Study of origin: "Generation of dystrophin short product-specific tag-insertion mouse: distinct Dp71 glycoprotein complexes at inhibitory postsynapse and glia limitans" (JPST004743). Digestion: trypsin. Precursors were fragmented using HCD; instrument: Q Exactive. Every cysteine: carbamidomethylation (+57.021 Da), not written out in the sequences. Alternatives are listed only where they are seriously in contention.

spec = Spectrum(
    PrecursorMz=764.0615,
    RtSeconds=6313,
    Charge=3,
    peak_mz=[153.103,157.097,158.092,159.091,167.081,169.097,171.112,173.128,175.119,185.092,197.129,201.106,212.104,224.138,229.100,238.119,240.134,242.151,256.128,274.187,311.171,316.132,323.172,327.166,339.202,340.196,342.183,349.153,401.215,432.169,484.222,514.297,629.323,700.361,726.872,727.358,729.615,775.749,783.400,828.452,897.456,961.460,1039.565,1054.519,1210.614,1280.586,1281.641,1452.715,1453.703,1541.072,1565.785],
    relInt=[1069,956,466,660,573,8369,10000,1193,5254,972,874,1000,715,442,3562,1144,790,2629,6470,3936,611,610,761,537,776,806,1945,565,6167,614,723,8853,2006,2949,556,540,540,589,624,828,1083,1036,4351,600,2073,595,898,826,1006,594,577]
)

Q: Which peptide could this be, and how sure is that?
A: GIAPASPMLGNAGNPNKADIPER (confidence 99%)

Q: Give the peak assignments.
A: 175.119 (y1); 401.215 (y3); 514.297 (y4); 629.323 (y5); 700.361 (y6); 828.452 (y7); 1039.565 (y9); 1210.614 (y11); 1281.641 (y12); 1452.715 (y14); 726.872 (y14^2); 1565.785 (y15); 783.400 (y15^2); 897.456 (y17^2); 171.112 (b2); 242.151 (b3); 339.202 (b4); 158.092 (y1-NH3); 153.103 (b2-H2O); 224.138 (b3-H2O); 157.097 (internal-SP-CO); 167.081 (internal-SP-H2O); 169.097 (internal-AP); 185.092 (internal-SP); 201.106 (internal-PM-CO); 212.104 (internal-NP); 229.100 (internal-PM); 238.119 (internal-PAS-H2O); 240.134 (internal-APA); 256.128 (internal-PAS); 316.132 (internal-SPM); 327.166 (internal-APAS); 340.196 (internal-PNK); 342.183 (internal-PML); 484.222 (internal-PASPM)